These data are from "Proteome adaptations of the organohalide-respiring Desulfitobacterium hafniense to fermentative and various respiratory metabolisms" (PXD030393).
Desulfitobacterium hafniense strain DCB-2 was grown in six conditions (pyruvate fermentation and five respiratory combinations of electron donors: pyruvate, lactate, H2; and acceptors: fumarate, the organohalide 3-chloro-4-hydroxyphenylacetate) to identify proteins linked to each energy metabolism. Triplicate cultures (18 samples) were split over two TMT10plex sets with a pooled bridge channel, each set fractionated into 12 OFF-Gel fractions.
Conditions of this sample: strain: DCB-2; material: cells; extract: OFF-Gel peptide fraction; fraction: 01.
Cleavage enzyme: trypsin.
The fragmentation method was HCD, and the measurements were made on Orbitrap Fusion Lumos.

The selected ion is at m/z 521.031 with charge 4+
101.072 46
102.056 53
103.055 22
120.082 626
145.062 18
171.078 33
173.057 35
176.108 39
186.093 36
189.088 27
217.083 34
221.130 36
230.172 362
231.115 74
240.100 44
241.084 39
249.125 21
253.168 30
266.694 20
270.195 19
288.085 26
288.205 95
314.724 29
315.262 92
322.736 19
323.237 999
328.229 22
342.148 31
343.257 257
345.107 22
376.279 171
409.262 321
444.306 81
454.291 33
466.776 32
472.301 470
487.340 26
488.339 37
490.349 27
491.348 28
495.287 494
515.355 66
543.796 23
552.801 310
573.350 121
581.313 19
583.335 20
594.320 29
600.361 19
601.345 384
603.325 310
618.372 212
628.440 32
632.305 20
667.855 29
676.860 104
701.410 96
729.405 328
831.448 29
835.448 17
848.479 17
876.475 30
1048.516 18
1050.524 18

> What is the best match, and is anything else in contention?
* [TMT6plex]-LEEQFTDGDGDLRK[TMT6plex]	0.99

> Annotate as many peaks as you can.
101.072 imm. Q, 102.056 imm. E, 120.082 imm. F, 145.062 internal DG-CO, 173.057 internal DG, 189.088 internal TD-CO, 217.083 internal TD, 221.130 internal FT-CO, 230.172 intact tag, 231.115 internal FT-H2O, 249.125 internal FT, 266.694 y2(2+), 270.195 internal LR, 288.085 internal DGD, 314.724 y3-NH3(2+), 315.262 a1, 323.237 y3(2+), 343.257 b1, 345.107 internal DGDG, 376.279 y1, 409.262 y5(2+), 444.306 a2, 454.291 b2-H2O, 466.776 y6(2+), 472.301 b2, 495.287 y7(2+), 515.355 y2-NH3, 543.796 y8-H2O(2+), 552.801 y8(2+), 573.350 a3, 583.335 b3-H2O, 594.320 y9-H2O(2+), 601.345 b3, 603.325 y9(2+), 628.440 y3-NH3, 667.855 y10-H2O(2+), 676.860 y10(2+), 701.410 a4, 729.405 b4, 848.479 a5, 876.475 b5

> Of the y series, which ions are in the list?
y1, y2, y3, y5, y6, y7, y8, y9 and y10.

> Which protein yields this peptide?
Transcriptional regulator, MarR family (Dhaf_0324, B8G0X2), residues 142 to 155.

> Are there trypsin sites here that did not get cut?
1: after R13.

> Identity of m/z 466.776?
The ion observed at m/z 466.776 is y6(2+). It represents the last 6 residues (DGDLRK), charge 2+.